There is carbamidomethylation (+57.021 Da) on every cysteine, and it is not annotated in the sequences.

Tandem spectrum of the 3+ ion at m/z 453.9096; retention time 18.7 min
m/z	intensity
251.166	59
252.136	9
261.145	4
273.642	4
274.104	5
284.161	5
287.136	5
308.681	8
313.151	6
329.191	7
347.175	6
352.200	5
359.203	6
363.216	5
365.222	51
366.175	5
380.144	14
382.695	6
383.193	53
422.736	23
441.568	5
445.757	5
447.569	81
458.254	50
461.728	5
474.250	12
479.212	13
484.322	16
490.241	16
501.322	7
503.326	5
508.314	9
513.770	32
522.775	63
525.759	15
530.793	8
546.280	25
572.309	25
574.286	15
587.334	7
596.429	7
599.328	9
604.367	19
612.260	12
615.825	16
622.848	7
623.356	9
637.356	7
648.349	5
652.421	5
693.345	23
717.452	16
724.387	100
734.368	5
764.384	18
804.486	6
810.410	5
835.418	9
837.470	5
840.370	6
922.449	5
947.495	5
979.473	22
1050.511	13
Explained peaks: 546.280 is y4 | 273.642 is y4++ | 693.345 is y5 | 347.175 is y5++ | 764.384 is y6 | 382.695 is y6++ | 835.418 is y7 | 922.449 is y8 | 461.728 is y8++ | 979.473 is y9 | 490.241 is y9++ | 1050.511 is y10 | 525.759 is y10++ | 574.286 is y11++ | 383.193 is y11+++
Rank 1: LVPAGSAAFYHAR [99%]
Mods: none
Elemental formula: C63H94N18O16
Calculated mass: 1358.7095 Da
Precursor mass error: -1.9 ppm
Matched intensity: 23%
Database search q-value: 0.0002
Protein match: DNA topoisomerase (ATP-hydrolyzing) (MXAN_2483, Q1D9H0)
Species: Myxococcus xanthus
Observed mass: 1358.707 Da
Termini: one end was not made by the enzyme
Residues whose order the peaks leave open: L1-V2, Y10-R13

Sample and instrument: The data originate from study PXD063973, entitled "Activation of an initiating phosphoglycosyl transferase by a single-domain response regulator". Sample source (organism): Myxococcus xanthus DK 1622. Protease: trypsin. Instrument = Orbitrap Exploris 480; fragmentation = HCD.